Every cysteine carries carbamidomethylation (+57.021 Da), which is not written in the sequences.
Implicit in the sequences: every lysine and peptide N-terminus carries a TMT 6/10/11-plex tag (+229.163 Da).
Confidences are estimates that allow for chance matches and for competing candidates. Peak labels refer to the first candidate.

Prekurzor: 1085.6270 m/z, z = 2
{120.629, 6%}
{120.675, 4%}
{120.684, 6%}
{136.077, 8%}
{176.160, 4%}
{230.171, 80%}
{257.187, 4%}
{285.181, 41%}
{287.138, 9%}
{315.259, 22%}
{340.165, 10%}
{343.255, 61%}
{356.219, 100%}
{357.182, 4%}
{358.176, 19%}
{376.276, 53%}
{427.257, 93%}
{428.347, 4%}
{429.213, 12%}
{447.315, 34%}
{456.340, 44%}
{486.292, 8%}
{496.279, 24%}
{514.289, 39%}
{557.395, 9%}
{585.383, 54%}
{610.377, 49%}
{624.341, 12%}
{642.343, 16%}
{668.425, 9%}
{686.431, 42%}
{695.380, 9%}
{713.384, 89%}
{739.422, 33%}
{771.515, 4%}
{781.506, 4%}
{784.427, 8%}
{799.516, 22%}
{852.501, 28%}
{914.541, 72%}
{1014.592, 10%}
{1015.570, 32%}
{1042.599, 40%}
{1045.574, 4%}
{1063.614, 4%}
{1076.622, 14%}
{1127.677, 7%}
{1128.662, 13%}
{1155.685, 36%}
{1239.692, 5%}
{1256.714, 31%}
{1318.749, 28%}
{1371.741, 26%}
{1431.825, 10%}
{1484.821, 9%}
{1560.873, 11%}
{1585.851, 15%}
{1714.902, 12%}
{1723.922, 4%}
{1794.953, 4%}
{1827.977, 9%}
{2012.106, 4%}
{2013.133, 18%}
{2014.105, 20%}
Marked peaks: {"y1 +K": 376.276, "y2 +A": 447.315, "y3 +Y": 610.377, "y4 +E": 739.422, "y5 +L": 852.501, "y6 +Y": 1015.570, "y7 +L": 1128.662, "y8 +Q": 1256.714, "y9 +D": 1371.741, "y10 +I": 1484.821, "y11 +T": 1585.851, "y12 +E": 1714.902, "y13 +L": 1827.977, "b1 +L": 343.255, "b2 +L": 456.340, "b3 +E": 585.383, "b4 +T": 686.431, "b5 +I": 799.516, "b6 +D": 914.541, "b7 +Q": 1042.599, "b8 +L": 1155.685, "b9 +Y": 1318.749, "b10 +L": 1431.825, "b11 +E": 1560.873, "b12 +Y": 1723.922, "y8-NH3": 1239.692, "y11-H2O++": 784.427, "b4-H2O": 668.425, "b5-H2O": 781.506, "a1": 315.259, "a2": 428.347, "a3": 557.395, "a5": 771.515, "precursor-H2O++": 1076.622, "immonium Y": 136.077, "intact tag": 230.171}
Ranking: {"LLETIDQLYLEYAK": "almost certain, 99%"}
Mods: only the fixed ones; Precursor error: +2.6 ppm; Protein: Alpha-actinin-1 (ACTN1, P12814); Species: Homo sapiens; Measured neutral mass: 2169.239 Da

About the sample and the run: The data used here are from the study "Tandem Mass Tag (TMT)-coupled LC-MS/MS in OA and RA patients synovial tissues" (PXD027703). The sample material stems from Homo sapiens. Conditions of this sample: run type: fraction series; material: synovial tissue; mixed groups: rheumatoid arthritis pools and osteoarthritis pools; extract: high pH reversed-phase peptide fraction. Peptides were produced with trypsin as the protease. Mass spectrometer Q Exactive, fragmentation HCD.